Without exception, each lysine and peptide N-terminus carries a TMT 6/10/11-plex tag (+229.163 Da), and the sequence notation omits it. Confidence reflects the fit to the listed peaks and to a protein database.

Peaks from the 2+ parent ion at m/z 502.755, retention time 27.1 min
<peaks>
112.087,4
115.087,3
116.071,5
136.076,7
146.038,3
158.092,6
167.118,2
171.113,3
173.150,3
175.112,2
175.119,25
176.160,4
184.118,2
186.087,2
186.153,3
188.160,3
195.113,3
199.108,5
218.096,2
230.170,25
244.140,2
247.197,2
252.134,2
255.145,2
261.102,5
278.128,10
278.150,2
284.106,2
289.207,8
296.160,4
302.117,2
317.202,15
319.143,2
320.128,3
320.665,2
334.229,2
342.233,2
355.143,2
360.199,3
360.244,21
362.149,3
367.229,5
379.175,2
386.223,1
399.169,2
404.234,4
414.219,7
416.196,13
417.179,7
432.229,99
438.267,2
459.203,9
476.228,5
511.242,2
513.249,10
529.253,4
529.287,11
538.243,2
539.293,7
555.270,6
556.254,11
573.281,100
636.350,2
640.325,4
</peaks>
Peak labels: 175.119 y1 +R, 278.128 y2 +C, 379.175 y3 +T, 476.228 y4 +P, 573.281 y5 +P, 317.202 b1 +S, 432.229 b2 +D, 529.287 b3 +P, 158.092 y1-NH3, 261.102 y2-NH3, 362.149 y3-NH3, 459.203 y4-NH3, 555.270 y5-H2O, 556.254 y5-NH3, 414.219 b2-H2O, 289.207 a1, 404.234 a2, 167.118 int. PP-CO, 171.113 int. PT-CO, 195.113 int. PP, 199.108 int. PT, 278.150 int. PPT-H2O, 284.106 int. PTC-H2O, 296.160 int. PPT, 302.117 int. PTC, 399.169 int. PPTC, 112.087 immonium R-NH3, 230.170 cleaved tag
Best candidate: SDPPTCR - very strong
Modified residues: only the fixed ones | Chemical formula: C38[13C]4H70N11[15N]O14S | Theoretical neutral mass: 1003.4960 Da | Matched intensity: 73% | Order not fixed by the main ion series: none

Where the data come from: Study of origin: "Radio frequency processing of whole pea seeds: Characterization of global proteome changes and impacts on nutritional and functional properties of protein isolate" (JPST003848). This one is from Lathyrus oleraceus subsp. oleraceus. Protein isolate from pea seeds, TMT labelling, fractionation into 8 fractions per plex, LC-MS/MS on Q Exactive. Recorded for this sample: material: seed protein isolate. Digestion enzyme: trypsin. Instrument used: Q Exactive. Fragmentation used: HCD.